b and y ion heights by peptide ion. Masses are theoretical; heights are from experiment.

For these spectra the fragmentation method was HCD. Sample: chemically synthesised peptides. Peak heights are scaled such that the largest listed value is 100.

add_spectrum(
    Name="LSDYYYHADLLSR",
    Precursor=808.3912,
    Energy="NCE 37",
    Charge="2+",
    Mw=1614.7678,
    peakList=[(175.119, 27, "y1+"), (201.123, 14, "b2+"), (262.151, 11, "y2+"), (316.150, 53, "b3+"), (375.235, 11, "y3+"), (406.225, 37, "y7++"), (479.214, 10, "b4+"), (487.756, 10, "y8++"), (488.319, 82, "y4+"), (603.346, 32, "y5+"), (642.277, 5, "b5+"), (650.820, 4, "y10++"), (674.383, 78, "y6+"), (708.333, 3, "y11++"), (751.849, 3, "y12++"), (811.442, 100, "y7+"), (942.399, 2, "b7+"), (974.505, 82, "y8+"), (1128.463, 3, "b9+"), (1137.569, 38, "y9+"), (1241.547, 2, "b10+"), (1300.632, 10, "y10+"), (1415.659, 7, "y11+"), (1502.691, 3, "y12+")]
)

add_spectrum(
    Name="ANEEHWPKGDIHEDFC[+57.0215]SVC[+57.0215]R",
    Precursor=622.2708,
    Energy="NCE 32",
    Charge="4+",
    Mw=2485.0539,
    peakList=[(175.119, 16, "y1+"), (186.087, 39, "b2+"), (315.130, 6, "b3+"), (335.150, 21, "y2+"), (341.144, 9, "y5++"), (414.678, 5, "y6++"), (434.218, 25, "y3+"), (472.221, 4, "b12+++"), (515.236, 3, "b13+++"), (521.250, 82, "y4+"), (553.578, 39, "b14+++"), (573.924, 13, "y14+++"), (581.231, 18, "b5+"), (582.757, 21, "b10++"), (602.601, 5, "b15+++"), (605.242, 56, "y9++"), (635.951, 6, "y15+++"), (639.299, 10, "b11++"), (661.784, 57, "y10++"), (681.281, 62, "y5+"), (681.637, 27, "y16+++"), (707.829, 11, "b12++"), (724.651, 14, "y17+++"), (747.809, 25, "y12++"), (767.311, 16, "b6+"), (767.665, 40, "y18+++"), (771.321, 5, "b19+++"), (772.350, 6, "b13++"), (805.680, 33, "y19+++"), (811.856, 17, "y13++"), (828.349, 58, "y6+"), (829.863, 10, "b14++"), (860.383, 100, "y14++"), (903.398, 4, "b15++"), (943.376, 47, "y7+"), (953.422, 20, "y15++"), (1072.419, 49, "y8+")]
)

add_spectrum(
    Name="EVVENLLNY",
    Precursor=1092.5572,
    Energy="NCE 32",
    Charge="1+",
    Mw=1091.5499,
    peakList=[(182.081, 2, "y1+"), (229.118, 100, "b2+"), (296.124, 15, "y2+"), (328.187, 40, "b3+"), (457.229, 32, "b4+"), (571.272, 39, "b5+"), (636.335, 1, "y5+"), (684.356, 74, "b6+"), (797.440, 5, "b7+")]
)

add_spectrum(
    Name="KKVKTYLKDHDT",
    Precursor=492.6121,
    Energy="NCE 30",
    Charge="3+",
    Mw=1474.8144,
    peakList=[(120.066, 17, "y1+"), (129.102, 100, "b2++"), (235.092, 25, "y2+"), (257.197, 9, "b2+"), (356.266, 14, "b3+"), (372.151, 12, "y3+"), (374.739, 9, "b6++"), (431.281, 11, "b7++"), (446.214, 10, "y7++"), (484.361, 13, "b4+"), (487.178, 11, "y4+"), (495.329, 6, "b8++"), (496.738, 8, "y8++"), (560.785, 20, "y9++"), (610.320, 43, "y10++"), (621.372, 29, "b10++"), (674.367, 88, "y11++"), (678.885, 17, "b11++"), (728.357, 22, "y6+"), (861.556, 6, "b7+"), (891.421, 10, "y7+"), (992.468, 14, "y8+")]
)

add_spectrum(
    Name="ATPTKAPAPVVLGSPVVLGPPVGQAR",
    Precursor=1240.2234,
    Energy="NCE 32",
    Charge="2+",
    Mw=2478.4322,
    peakList=[(173.092, 1, "b2+"), (175.119, 6, "y1+"), (246.156, 2, "y2+"), (270.145, 2, "b3+"), (371.193, 7, "b4+"), (374.215, 1, "y3+"), (431.236, 4, "y4+"), (499.287, 12, "b5+"), (570.325, 79, "b6+"), (627.357, 3, "y6+"), (667.377, 3, "b7+"), (724.410, 16, "y7+"), (738.414, 15, "b8+"), (781.432, 25, "y8+"), (793.469, 2, "b17++"), (871.520, 4, "y18++"), (894.516, 14, "y9+"), (934.536, 3, "b10+"), (955.565, 7, "y20++"), (991.083, 5, "y21++"), (993.584, 7, "y10+"), (1033.604, 4, "b11+"), (1055.131, 10, "y22++"), (1092.652, 1, "y11+"), (1146.688, 5, "b12+"), (1154.181, 31, "y24++"), (1189.705, 26, "y12+"), (1276.737, 10, "y13+"), (1290.742, 3, "b14+"), (1333.759, 36, "y14+"), (1446.843, 22, "y15+"), (1486.863, 2, "b16+"), (1545.911, 14, "y16+"), (1585.931, 1, "b17+"), (1644.979, 3, "y17+"), (1699.015, 2, "b18+"), (1742.032, 42, "y18+"), (1756.037, 2, "b19+"), (1813.069, 6, "y19+"), (1910.122, 100, "y20+"), (1981.159, 20, "y21+")]
)

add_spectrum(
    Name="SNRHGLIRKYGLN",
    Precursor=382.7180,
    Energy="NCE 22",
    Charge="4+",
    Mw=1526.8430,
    peakList=[(133.061, 42, "y1+"), (248.125, 11, "b4++"), (428.242, 5, "b11+++"), (465.937, 100, "b12+++"), (517.311, 11, "y9++")]
)

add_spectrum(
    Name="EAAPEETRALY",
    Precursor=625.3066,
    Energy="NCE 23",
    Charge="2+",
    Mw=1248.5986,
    peakList=[(182.081, 12, "y1+"), (201.087, 9, "b2+"), (272.124, 11, "b3+"), (295.165, 2, "y2+"), (478.228, 3, "b9++"), (489.748, 100, "y8++"), (522.303, 2, "y4+"), (525.267, 24, "y9++"), (534.770, 7, "b10++"), (623.351, 5, "y5+"), (752.394, 5, "y6+"), (881.436, 3, "y7+"), (955.448, 2, "b9+"), (978.489, 38, "y8+"), (1049.526, 5, "y9+"), (1068.532, 3, "b10+")]
)

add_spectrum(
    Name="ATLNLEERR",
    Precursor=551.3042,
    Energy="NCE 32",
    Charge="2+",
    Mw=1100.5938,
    peakList=[(173.092, 48, "b2+"), (175.119, 99, "y1+"), (286.176, 6, "b3+"), (295.156, 2, "y4++"), (331.220, 100, "y2+"), (351.698, 12, "y5++"), (400.219, 38, "b4+"), (408.720, 35, "y6++"), (460.263, 49, "y3+"), (465.262, 74, "y7++"), (513.303, 17, "b5+"), (515.786, 50, "y8++"), (589.305, 24, "y4+"), (642.346, 21, "b6+"), (702.389, 17, "y5+"), (771.388, 9, "b7+"), (816.432, 32, "y6+"), (927.489, 39, "b8+"), (929.516, 12, "y7+")]
)

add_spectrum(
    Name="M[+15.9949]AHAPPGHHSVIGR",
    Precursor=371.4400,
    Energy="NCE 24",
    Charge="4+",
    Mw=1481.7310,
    peakList=[(173.116, 2, "y3++"), (175.119, 4, "y1+"), (232.140, 15, "y2+"), (262.618, 3, "b5++"), (320.510, 2, "y9+++"), (334.696, 14, "y6++"), (345.224, 34, "y3+"), (352.861, 12, "y10+++"), (356.139, 15, "b3+"), (403.225, 16, "y7++"), (408.185, 2, "b8++"), (422.227, 3, "y12+++"), (427.176, 22, "b4+"), (431.736, 25, "y8++"), (444.293, 9, "y4+"), (445.906, 4, "y13+++"), (476.714, 2, "b9++"), (480.262, 100, "y9++"), (520.230, 5, "b10++"), (524.229, 3, "b5+"), (528.789, 22, "y10++"), (531.325, 24, "y5+"), (564.307, 4, "y11++"), (668.384, 17, "y6+"), (678.303, 2, "b7+"), (862.464, 2, "y8+")]
)

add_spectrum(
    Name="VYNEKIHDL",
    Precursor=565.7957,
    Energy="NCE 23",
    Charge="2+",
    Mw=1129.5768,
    peakList=[(247.129, 20, "y2+"), (263.139, 40, "b2+"), (384.188, 20, "y3+"), (434.730, 40, "y7++"), (442.735, 10, "b7++"), (497.272, 20, "y4+"), (500.248, 100, "b8++"), (506.225, 10, "b4+"), (516.261, 60, "y8++"), (625.367, 20, "y5+"), (754.409, 20, "y6+"), (868.452, 100, "y7+"), (884.462, 20, "b7+"), (1031.516, 30, "y8+")]
)